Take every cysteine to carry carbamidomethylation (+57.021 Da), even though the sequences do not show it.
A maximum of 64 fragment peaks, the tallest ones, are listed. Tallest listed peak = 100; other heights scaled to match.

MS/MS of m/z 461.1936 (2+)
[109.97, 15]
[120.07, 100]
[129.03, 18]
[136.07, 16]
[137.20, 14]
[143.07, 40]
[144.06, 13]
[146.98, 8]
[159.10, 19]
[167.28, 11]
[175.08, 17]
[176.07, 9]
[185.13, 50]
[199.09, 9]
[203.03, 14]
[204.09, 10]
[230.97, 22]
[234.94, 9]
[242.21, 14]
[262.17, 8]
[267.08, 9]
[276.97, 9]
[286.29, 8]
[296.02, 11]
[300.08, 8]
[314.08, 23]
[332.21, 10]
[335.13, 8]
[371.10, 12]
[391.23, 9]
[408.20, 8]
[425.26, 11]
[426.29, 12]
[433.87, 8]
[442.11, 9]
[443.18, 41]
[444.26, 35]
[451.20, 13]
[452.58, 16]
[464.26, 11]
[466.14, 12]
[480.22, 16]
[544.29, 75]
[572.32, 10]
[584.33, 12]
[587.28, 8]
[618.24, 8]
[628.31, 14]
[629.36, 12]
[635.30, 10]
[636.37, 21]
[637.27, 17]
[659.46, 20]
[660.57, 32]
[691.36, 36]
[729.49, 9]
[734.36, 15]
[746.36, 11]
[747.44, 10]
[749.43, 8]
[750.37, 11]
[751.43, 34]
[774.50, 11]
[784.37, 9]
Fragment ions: 185.13: y1 +R[Label:13C(6)15N(4)]; 314.08: y2 +E; 443.18: y3 +E; 544.29: y4 +T; 691.36: y5 +F; 230.97: b2 +DD; 203.03: a2; 120.07: immonium F
First choice: DDFTEER[Label:13C(6)15N(4)]
How sure: high, 99%
Close rivals: n/a
Formula: C31[13C]6H54N6[15N]4O17; Theoretical neutral mass: 920.3751 Da; Bonds covered: 5 of 6; Protein match: Succinate dehydrogenase [ubiquinone] iron-sulfur subunit, mitochondrial (SDHB, P21912); Species: Homo sapiens; Order not shown by the fragments: none

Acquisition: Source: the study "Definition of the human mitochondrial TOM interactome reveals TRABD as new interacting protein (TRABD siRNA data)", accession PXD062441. Source organism: Homo sapiens. Experimental condition: strain: HEK293 Flp-In T-REx; material: whole cell lysate; medium: SILAC DMEM high glucose with 10% dialyzed FBS; time: 72 h after siRNA transfection; silac mix: TRABD siRNA versus non-targeting siRNA. Protease: trypsin. Setup: Orbitrap Ascend, HCD. The fragment scans are low resolution (about ±0.5 m/z).